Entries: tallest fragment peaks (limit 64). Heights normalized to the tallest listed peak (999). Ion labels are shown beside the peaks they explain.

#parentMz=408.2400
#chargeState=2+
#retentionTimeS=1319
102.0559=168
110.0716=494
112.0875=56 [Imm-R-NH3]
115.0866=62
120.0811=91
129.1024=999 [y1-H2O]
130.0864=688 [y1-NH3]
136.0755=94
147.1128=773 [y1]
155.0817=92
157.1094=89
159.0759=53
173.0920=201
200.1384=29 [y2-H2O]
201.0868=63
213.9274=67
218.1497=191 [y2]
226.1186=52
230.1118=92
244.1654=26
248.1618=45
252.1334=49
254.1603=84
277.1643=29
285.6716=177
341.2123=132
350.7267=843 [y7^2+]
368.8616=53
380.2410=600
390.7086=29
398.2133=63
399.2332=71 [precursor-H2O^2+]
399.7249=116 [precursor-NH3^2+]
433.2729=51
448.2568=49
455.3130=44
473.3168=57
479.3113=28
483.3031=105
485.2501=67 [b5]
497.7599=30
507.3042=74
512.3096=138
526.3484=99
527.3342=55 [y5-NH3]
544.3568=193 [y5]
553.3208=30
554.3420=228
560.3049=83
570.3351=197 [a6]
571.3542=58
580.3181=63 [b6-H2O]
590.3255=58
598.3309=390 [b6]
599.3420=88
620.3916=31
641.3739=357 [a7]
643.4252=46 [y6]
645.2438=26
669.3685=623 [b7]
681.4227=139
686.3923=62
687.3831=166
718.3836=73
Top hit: DGVRGLAK
Match probability: 0.99
Formula: C34H62N12O11
Calculated mass: 814.4661 Da
Precursor mass error: -0.8 ppm
Explained intensity: 55%
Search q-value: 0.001
Protein: Solute carrier family 25 member 3 (Slc25a3, Q8VEM8)
Taxon: Mus musculus
Measured neutral mass: 814.465 Da
Residues whose order the peaks leave open: R4-G5

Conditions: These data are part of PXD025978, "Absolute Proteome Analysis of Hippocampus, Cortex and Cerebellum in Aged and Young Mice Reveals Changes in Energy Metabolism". The sample originates from Mus musculus. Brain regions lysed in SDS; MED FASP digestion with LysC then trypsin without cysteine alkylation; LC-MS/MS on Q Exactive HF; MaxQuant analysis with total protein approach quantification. Sample details: strain: C57BL/10J; extract: SDS lysate, MED FASP LysC and trypsin digest. Digestion enzyme: trypsin. Fragmentation was carried out by HCD, with Q Exactive HF as the instrument.